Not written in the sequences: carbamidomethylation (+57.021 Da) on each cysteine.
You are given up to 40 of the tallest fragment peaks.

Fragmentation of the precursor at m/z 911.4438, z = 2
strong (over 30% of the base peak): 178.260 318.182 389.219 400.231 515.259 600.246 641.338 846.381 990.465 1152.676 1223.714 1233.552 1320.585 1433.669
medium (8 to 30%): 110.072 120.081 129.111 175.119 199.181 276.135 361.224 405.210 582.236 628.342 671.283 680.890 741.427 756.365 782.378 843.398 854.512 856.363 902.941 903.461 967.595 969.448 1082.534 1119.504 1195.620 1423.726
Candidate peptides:
1) IGFALSNEFSDHVTER 0.99
PTMs: none
Calculated mass: 1820.8693 Da
Explained intensity: 46%
Cleavages seen: 11 of 15
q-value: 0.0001
Protein: GguC protein (gguC, Q2K5F8)
Location: 212-227
Organism: Rhizobium etli
Order not fixed by the main ion series: I1-F3, H12-V13, T14-E15
Fragment assignments: 110.072 -> H immonium; 120.081 -> F immonium; 175.119 -> y1+; 276.135 -> int(GFA); 318.182 -> b3+; 361.224 -> a4+; 389.219 -> b4+; 405.210 -> y3+; 641.338 -> y5+; 756.365 -> y6+; 843.398 -> y7+; 846.381 -> y15-NH3++; 990.465 -> y8+; 1119.504 -> y9+; 1233.552 -> y10+; 1320.585 -> y11+; 1433.669 -> y12+

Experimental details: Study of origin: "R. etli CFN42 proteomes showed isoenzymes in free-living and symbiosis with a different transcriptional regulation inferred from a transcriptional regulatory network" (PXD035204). Material from Rhizobium etli CFN 42 was analysed. Recorded for this sample: strain: CFN42; material: free-living cells; setting: free-living culture; time: 6 h growth; medium: minimal medium with ammonium chloride and succinate. Proteins were digested with trypsin. Fragmentation: HCD; instrument: LTQ.